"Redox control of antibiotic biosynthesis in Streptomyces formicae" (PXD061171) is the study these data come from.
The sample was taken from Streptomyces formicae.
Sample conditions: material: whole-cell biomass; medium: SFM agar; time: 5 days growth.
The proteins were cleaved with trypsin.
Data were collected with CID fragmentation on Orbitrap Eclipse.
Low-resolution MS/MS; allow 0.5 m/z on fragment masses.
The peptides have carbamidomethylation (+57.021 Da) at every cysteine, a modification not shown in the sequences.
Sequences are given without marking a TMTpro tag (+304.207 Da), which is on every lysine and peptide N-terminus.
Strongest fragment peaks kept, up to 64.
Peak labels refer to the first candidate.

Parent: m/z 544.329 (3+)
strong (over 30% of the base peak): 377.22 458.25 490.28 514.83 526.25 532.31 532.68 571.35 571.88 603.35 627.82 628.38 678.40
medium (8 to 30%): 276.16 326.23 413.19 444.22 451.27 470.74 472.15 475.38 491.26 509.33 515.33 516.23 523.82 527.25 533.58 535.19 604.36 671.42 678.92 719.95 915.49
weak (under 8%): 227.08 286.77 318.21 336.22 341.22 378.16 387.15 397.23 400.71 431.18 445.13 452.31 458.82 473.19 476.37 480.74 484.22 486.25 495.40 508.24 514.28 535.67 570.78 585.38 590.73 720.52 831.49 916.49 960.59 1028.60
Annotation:
- 571.35: b8^2
- 514.83: b7^2
- 490.28: y4
- 627.82: b9^2
- 377.22: y3
- 603.35: y5
- 678.40: b10^2
- 458.25: b6^2
- 915.49: b6
- 276.16: y2
- 491.26: y4 13C
- 475.38: b2
- 671.42: b4
- 604.36: y5 13C
- 719.95: b11-18^2
- 916.49: b6 13C
- 378.16: y3 13C
- 1028.60: b7
- 585.38: y5-18
- 831.49: y7
- 476.37: b2 13C
- 480.74: y8^2
- 960.59: y8
Call: GLPVEDLILTTR [confident]
Mods: only the fixed ones | Formula: C67[13C]7H128N16[15N]2O22 | Theoretical neutral mass: 1629.9626 Da | Share of listed intensity explained: 55% | Protein: Roadblock/LAMTOR2 domain-containing protein (KY5_3261, A0A291Q9A9) | Order not fixed by the main ion series: G1-L2, P3-V4, T11-R12